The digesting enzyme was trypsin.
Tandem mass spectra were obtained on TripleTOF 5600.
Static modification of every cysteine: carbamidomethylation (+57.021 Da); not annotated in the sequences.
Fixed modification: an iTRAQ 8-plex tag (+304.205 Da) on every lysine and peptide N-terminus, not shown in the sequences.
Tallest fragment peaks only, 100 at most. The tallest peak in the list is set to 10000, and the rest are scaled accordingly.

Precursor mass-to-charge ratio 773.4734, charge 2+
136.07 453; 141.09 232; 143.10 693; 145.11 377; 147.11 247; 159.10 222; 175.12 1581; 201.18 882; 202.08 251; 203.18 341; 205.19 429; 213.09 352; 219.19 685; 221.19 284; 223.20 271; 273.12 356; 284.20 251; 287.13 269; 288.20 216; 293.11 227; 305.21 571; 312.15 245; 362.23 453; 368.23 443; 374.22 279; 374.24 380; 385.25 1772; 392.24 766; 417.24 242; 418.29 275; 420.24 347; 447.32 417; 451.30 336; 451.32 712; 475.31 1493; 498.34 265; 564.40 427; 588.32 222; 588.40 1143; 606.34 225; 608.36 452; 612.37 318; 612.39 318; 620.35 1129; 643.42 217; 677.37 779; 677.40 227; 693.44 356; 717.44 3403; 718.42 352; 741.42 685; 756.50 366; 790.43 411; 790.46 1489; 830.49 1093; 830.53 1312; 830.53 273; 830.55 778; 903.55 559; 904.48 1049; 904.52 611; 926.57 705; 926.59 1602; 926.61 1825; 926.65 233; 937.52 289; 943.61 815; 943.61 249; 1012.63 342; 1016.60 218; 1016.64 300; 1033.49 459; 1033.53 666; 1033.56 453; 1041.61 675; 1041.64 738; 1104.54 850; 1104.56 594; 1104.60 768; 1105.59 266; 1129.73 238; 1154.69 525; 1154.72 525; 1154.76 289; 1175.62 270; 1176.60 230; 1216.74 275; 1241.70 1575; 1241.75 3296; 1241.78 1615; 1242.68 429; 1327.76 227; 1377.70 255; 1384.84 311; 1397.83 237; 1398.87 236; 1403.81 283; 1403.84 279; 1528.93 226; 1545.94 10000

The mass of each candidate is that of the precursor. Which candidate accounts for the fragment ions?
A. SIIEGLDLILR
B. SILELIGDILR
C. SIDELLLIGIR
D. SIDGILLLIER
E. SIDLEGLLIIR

Answer: D
Matched ions (b and y): 5 for A, 5 for B, 7 for C, 14 for D and 7 for E.

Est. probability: 99%
Labelled peaks:
y1	175.12
y2-NH3	287.13
b1	392.24
y3	417.24
b3	620.35
y5	643.42
b4	677.37
y6	756.50
b5	790.46
b6	903.55
y8	926.61
b7	1016.64
y9	1041.64
b8	1129.73
y10	1154.72